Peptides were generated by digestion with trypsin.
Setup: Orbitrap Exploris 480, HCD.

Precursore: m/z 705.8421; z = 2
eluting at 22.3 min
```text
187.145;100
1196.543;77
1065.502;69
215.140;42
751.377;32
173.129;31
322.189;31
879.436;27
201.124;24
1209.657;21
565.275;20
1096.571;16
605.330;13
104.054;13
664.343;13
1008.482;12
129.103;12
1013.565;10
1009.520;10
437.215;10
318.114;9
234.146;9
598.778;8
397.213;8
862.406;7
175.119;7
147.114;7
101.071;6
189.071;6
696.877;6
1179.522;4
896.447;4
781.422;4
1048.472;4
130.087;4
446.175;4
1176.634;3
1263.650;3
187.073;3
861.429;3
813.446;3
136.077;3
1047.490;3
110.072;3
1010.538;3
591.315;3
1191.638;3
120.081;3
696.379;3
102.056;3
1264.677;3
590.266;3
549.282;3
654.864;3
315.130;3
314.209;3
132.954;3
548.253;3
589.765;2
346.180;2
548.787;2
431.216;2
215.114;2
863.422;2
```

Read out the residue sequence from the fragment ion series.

The neutral mass of the precursor (m/z 705.8421, 2+) is 1409.670 Da.

The y series goes from the C-terminus, and its starting value is water plus a proton (19.018):
y1 175.119: +156.101 = R
y2 322.189: +147.070 = F
y3 437.215: +115.026 = D
y4 565.275: +128.060 = Q
y5 664.343: +99.068 = V
y6 751.377: +87.034 = S
y7 879.436: +128.059 = Q
y8 1008.482: +129.046 = E
y9 1065.502: +57.020 = G
y10 1196.543: +131.041 = M
Difference between MH+ and the last y ion: 214.13 = a gap that may be L/I + T (this step gives no order)

Start at 1.007 (a proton) and follow the b series from the N-terminus:
b2 215.140: +214.133 = a gap that may be L/I + T (this step gives no order)
b3 346.180: +131.040 = M

Reading, N- to C-terminus: <214.133>MGEQSVQDFR (unresolved stretches are given as masses).

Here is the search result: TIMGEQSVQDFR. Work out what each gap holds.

214.133 Da is TI, whose residues add up to 214.132.
Its calculated mass is 1409.661 Da, and the precursor gives 1409.670.

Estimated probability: 99%
Ions assigned:
ion	m/z
y1+	175.12
y2+	322.19
y3+	437.22
y4+	565.28
y5+	664.34
y6+	751.38
y7+	879.44
y8+	1008.48
y9+	1065.50
y10+	1196.54
y10++	598.78
b2+	215.14
b3+	346.18
y4-NH3+	548.25
y7-H2O+	861.43
y7-NH3+	862.41
y7-H2O++	431.22
y9-H2O+	1047.49
y9-NH3+	1048.47
y10-NH3+	1179.52
y10-H2O++	589.77
y10-NH3++	590.27
a2+	187.15
internal GE	187.07
internal MG	189.07
internal GEQ	315.13
internal MGE	318.11
internal MGEQ	446.18
imm. Q	101.07
imm. E	102.06
imm. M	104.05
imm. F	120.08
Likely also present: TVLSIDRLDYSK, charge 2, m/z 705.39; its peaks: y1+ 147.11, b2+ 201.12, y2+ 234.15, b3+ 314.21, y3+ 397.21, y6+ 781.42, y7+ 896.45, b9+ 1013.57, y9+ 1096.57, b10+ 1176.63, y10+ 1209.66